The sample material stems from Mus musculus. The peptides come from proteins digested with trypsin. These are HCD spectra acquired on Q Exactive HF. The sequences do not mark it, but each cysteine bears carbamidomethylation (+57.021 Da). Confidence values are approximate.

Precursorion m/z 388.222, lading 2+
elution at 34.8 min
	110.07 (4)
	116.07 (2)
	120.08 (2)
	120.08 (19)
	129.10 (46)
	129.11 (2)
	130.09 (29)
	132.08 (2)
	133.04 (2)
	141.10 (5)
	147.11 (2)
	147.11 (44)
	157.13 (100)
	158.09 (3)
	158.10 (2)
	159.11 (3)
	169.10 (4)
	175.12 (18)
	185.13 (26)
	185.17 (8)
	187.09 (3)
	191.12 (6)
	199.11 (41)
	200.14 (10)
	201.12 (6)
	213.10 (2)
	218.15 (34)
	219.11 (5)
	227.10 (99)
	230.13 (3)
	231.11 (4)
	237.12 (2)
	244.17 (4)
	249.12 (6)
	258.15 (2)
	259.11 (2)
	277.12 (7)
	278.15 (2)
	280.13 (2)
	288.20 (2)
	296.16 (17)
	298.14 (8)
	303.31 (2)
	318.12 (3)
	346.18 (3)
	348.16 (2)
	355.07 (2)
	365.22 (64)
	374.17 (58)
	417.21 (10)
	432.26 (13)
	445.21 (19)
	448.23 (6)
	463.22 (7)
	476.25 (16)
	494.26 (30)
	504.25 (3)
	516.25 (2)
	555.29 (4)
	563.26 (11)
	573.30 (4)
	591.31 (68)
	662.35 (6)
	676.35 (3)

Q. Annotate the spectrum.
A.
147.11	y1 +K
218.15	y2 +A
365.22	y3 +F
494.26	y4 +E
591.31	y5 +P
296.16	y5^2+
662.35	y6 +A
185.13	b2 +LA
129.10	y1-18
130.09	y1-17
200.14	y2-18
201.12	y2-17
476.25	y4-18
573.30	y5-18
157.13	a2
141.10	internal AP-28
169.10	internal AP
191.12	internal FA-28
199.11	internal PE-28
219.11	internal FA
227.10	internal PE
249.12	internal EF-28
259.11	internal EF-18
277.12	internal EF
280.13	internal APE-18
298.14	internal APE
348.16	internal EFA
374.17	internal PEF
445.21	internal APEF
120.08	imm F

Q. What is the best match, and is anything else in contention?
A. LAPEFAK (almost certain)

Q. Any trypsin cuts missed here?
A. None.